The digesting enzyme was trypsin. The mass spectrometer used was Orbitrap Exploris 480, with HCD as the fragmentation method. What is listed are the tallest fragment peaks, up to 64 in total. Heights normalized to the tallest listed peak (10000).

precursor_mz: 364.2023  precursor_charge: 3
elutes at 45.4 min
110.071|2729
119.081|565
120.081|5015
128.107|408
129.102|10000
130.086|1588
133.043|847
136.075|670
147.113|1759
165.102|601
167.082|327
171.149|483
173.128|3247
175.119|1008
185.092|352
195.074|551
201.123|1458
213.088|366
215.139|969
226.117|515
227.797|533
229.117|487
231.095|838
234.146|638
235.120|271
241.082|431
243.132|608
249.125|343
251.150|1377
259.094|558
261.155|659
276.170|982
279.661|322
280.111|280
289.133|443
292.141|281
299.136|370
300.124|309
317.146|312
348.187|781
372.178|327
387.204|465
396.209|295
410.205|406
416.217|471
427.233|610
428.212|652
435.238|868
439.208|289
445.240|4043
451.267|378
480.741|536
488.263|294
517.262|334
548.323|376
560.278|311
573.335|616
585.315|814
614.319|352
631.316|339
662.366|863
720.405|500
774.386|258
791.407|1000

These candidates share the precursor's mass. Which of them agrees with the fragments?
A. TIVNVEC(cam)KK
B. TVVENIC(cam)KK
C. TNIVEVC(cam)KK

B
Looking at matched b and y ions, we get 3 for A, 7 for B and 2 for C.

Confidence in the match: 99%
Fragment matches: 129.102 -> y(1)-H2O, 130.086 -> y(1)-NH3, 133.043 -> imm(C(cam)), 147.113 -> y(1), 173.128 -> a(2), 201.123 -> b(2), 387.204 -> y(6)-H2O(2+), 396.209 -> y(6)(2+), 435.238 -> y(3), 548.323 -> y(4), 662.366 -> y(5), 774.386 -> y(6)-NH3, 791.407 -> y(6)